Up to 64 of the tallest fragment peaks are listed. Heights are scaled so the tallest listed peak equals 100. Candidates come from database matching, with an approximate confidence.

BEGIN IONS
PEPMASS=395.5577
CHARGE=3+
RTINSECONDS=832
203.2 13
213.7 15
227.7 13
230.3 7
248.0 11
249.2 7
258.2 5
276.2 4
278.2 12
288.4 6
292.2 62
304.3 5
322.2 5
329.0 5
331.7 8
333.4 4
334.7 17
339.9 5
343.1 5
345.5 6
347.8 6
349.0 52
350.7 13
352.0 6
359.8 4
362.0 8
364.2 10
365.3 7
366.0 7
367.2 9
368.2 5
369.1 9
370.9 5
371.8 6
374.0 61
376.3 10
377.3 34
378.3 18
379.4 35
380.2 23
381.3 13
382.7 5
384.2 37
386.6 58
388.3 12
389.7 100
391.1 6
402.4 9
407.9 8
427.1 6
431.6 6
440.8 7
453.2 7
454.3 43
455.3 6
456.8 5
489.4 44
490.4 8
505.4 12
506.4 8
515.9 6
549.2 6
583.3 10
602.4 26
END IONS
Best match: [TMT6plex]-SHELSNLR
Match probability: 95%
Calculated monoisotopic mass: 1183.6512 Da
Precursor mass error: +0.0 ppm
Intensity explained: 38%
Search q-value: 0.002
Order not fixed by the main ion series: S1-H2, N6-R8
Fragment ions: y3 402.4, y4 489.4, y5 602.4, b2 454.3, b2(2+) 227.7, b3 583.3, b3(2+) 292.2, b4(2+) 349.0, prec-H2O(3+) 389.7, b2 iso1 455.3, y4 iso1 490.4

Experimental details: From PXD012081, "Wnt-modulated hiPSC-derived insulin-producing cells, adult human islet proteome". Sample origin: Homo sapiens. Recorded for this sample: run type: fraction series; material: hiPSC-derived pancreatic endocrine cells and adult pancreatic islets (mixed in TMT pool); extract: basic pH reversed-phase peptide fraction. For digestion, trypsin was used. Fragmentation was carried out by CID, with Orbitrap Fusion as the instrument. The fragment scans are low resolution (about ±0.5 m/z).